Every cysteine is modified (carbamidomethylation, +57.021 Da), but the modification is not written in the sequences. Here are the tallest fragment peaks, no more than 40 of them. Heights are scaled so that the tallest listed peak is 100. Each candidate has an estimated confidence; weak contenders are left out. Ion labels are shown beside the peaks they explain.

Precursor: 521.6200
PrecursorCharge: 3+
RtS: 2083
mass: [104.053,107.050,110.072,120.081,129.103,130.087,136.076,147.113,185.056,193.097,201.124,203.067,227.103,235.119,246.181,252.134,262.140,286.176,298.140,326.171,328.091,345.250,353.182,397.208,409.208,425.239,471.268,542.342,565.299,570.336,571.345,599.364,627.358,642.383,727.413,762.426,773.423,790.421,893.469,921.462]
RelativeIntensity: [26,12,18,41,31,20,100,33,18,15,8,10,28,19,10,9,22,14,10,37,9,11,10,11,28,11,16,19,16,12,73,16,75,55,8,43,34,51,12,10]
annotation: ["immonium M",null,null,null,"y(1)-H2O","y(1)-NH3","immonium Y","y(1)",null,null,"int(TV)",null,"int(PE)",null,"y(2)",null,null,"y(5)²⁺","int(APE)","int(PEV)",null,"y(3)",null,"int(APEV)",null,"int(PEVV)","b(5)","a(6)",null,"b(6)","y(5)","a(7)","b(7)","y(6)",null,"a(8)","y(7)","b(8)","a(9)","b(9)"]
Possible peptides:
  GRVGTVGYMAPEVVK	secure
PTMs: none; Chemical formula: C69H115N19O20S; Calculated mass: 1561.8286 Da; Cleavages seen: 9 of 14; Protein: G protein-coupled receptor kinase 6 (GRK6, P43250); Residues: 344-358; Organism: Homo sapiens

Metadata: Species sampled: Homo sapiens. For digestion, trypsin was used. Which fragmentation method? HCD.